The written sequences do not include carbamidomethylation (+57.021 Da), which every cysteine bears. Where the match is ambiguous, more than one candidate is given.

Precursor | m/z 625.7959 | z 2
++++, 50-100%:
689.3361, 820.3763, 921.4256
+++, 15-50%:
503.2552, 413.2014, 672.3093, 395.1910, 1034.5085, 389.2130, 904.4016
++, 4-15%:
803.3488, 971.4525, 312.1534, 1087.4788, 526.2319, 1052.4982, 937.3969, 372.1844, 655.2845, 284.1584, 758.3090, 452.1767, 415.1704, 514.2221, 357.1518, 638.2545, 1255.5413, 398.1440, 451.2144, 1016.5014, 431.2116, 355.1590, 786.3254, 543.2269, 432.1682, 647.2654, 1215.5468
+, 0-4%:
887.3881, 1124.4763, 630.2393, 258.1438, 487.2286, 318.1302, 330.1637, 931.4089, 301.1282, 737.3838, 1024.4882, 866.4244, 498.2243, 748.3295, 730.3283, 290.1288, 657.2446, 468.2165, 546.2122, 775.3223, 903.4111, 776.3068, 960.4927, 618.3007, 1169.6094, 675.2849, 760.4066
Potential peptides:
  ESLTMWNNQK (confident)
Modifications: none; Molecular formula: C53H83N15O18S; Theoretical neutral mass: 1249.5761 Da; Share of listed intensity explained: 71%; Cleavages seen: 6 of 9; Order taken from the database: E1-S2, N8-K10
Assigned peaks: {"389.2130": "y3", "503.2552": "y4", "689.3361": "y5", "820.3763": "y6", "921.4256": "y7", "1034.5085": "y8", "330.1637": "b3", "431.2116": "b4", "748.3295": "b6", "258.1438": "y2-NH3", "372.1844": "y3-NH3", "672.3093": "y5-NH3", "803.3488": "y6-NH3", "903.4111": "y7-H2O", "904.4016": "y7-NH3", "1016.5014": "y8-H2O", "312.1534": "b3-H2O", "413.2014": "b4-H2O", "730.3283": "b6-H2O", "301.1282": "int(WN)", "357.1518": "int(NNQ)", "415.1704": "int(WNN)", "432.1682": "int(MWN)", "543.2269": "int(WNNQ)", "546.2122": "int(MWNN)"}

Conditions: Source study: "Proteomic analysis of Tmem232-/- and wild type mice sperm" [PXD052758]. Sample organism: Mus musculus. Conditions of this sample: material: sperm from caudal epididymis; time: 8 weeks old; multiplexed genotypes: Tmem232 knockout and wild type. Protease: trypsin. The data come from timsTOF Pro. Charge deconvolution was applied to those fragments whose charge was readable.